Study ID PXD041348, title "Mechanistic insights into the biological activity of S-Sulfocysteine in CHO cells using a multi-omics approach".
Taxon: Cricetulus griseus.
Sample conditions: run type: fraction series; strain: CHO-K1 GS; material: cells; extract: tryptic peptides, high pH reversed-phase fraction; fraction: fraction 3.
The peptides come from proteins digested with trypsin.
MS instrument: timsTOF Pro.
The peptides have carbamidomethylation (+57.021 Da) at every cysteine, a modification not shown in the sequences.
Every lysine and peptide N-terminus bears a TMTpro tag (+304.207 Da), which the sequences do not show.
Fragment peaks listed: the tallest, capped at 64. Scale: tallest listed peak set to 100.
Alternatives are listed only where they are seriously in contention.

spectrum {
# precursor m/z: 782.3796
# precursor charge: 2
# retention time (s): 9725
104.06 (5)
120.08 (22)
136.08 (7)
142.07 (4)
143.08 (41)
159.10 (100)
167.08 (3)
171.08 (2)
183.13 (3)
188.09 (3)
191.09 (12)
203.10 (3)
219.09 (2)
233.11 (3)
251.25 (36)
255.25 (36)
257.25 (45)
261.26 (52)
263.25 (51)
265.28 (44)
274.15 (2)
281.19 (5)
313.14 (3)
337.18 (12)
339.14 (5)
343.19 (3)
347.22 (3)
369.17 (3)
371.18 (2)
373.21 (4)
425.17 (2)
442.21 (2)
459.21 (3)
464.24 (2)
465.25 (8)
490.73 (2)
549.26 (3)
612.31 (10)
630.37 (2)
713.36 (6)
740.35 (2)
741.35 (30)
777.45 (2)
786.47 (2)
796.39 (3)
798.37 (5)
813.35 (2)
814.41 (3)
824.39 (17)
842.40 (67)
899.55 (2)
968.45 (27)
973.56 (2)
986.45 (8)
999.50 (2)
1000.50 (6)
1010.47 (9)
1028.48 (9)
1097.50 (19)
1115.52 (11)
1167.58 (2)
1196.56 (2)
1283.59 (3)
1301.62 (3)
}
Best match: CFETWSVSMI, secure, 99%
Mods: only the fixed ones; Molecular formula: C64[13C]7H107N13[15N]2O20S2; Share of listed intensity explained: 28%; Bond coverage: 7 of 9; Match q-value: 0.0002; Neutral mass: 1562.745 Da; Residues the ladder does not order: V7-S8, M9-I10
Assigned peaks: b4+ at 842.40, b3+ at 741.35, imm(F) at 120.08, b6-H2O+ at 1097.50, b4-H2O+ at 824.39, b6+ at 1115.52, b2+ at 612.31, b5-H2O+ at 1010.47, b5+ at 1028.48, b1+ at 465.25, a3+ at 713.36, imm(M) at 104.06, a4+ at 814.41, b8+ at 1301.62, b8-H2O+ at 1283.59, b7-H2O+ at 1196.56